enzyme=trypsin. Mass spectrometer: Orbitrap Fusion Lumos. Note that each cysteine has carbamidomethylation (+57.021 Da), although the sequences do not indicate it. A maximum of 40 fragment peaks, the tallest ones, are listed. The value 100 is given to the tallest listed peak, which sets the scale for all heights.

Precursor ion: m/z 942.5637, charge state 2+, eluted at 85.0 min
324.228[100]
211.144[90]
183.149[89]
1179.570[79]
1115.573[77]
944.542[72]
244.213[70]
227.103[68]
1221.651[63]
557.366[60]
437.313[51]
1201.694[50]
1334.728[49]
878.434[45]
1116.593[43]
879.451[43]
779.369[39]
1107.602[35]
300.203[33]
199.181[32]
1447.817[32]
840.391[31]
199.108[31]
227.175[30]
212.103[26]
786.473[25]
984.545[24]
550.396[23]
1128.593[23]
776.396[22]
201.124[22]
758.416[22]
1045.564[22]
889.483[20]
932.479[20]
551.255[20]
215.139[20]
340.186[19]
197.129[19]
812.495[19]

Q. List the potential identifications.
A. LLPILLNYGTGATPSIIK
Chance of being right: 0.99

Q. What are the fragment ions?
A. a(2)+ = 199.181, b(2)+ = 227.175, b(3)+ = 324.228, b(4)+ = 437.313, b(5)+ = 550.396, y(5)+ = 557.366, y(8)+ = 786.473, y(10)+ = 944.542, y(11)+ = 1107.602, y(12)+ = 1221.651, y(13)+ = 1334.728, y(14)+ = 1447.817

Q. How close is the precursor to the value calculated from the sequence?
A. theoretical_mz=942.5639; error=-0.2 ppm.

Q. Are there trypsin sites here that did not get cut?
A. It has none.